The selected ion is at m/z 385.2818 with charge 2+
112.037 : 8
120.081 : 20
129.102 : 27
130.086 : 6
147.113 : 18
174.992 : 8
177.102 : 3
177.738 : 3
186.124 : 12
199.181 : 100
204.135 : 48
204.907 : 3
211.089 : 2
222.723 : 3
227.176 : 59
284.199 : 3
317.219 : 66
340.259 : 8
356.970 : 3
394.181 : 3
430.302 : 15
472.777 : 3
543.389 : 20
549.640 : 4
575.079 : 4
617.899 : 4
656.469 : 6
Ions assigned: 129.102 (y1-H2O); 130.086 (y1-NH3); 147.113 (y1); 186.124 (y2-H2O); 199.181 (a2); 204.135 (y2); 227.176 (b2); 284.199 (internal-ILG); 317.219 (y3); 340.259 (b3); 430.302 (y4); 543.389 (y5); 656.469 (y6)
Rank 1: ILLILGK (35%); else LILIIGK (30%); else IILLLGK (30%)

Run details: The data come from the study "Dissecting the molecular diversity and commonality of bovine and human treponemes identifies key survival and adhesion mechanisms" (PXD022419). The enzyme used for digestion was trypsin. The peptides were measured on Q Exactive.